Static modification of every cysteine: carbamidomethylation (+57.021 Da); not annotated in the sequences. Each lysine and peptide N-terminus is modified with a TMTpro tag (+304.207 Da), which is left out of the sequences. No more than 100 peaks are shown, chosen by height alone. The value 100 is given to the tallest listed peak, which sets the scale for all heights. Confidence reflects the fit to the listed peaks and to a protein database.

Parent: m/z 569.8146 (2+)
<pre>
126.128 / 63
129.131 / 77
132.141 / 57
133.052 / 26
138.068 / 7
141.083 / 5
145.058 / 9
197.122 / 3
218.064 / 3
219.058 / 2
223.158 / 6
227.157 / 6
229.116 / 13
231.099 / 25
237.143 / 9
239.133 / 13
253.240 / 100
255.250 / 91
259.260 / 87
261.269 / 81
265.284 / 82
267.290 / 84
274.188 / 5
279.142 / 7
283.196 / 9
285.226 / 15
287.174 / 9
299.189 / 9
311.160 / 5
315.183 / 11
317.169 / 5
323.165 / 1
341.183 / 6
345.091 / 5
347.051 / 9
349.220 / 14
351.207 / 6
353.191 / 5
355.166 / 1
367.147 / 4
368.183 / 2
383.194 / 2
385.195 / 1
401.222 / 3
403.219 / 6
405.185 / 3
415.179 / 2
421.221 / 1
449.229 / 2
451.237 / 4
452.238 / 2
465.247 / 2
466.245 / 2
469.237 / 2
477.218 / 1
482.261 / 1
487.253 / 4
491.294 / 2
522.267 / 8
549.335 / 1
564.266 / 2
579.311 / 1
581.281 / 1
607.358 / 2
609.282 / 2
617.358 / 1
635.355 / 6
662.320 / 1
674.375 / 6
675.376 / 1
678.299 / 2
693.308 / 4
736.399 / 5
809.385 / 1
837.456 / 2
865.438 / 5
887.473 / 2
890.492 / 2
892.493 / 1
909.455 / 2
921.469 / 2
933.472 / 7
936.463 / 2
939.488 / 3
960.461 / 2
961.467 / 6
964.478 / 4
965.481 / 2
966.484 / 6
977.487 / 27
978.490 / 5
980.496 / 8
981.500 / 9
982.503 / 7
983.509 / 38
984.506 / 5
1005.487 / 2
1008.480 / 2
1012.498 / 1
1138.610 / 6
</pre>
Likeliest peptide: CGLTEVR, probability 0.45
Precursor neutral mass: 1137.615 Da
Peaks accounted for: 129.131 reporter ion, 126.128 reporter ion, 132.141 reporter ion, 522.267 b2, 674.375 y6, 635.355 b3, 274.188 y2, 736.399 b4, 865.438 b5, 487.253 y4-NH3, 607.358 a3, 465.247 b1, 675.376 y6 isotope, 617.358 y5

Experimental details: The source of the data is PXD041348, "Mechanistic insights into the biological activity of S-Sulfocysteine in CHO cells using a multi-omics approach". Species of origin: Cricetulus griseus. Sample conditions: run type: fraction series; strain: CHO-K1 GS; material: cells; extract: tryptic peptides, high pH reversed-phase fraction; fraction: fraction 2. Protein cleavage by trypsin. Instrument for these spectra: timsTOF Pro.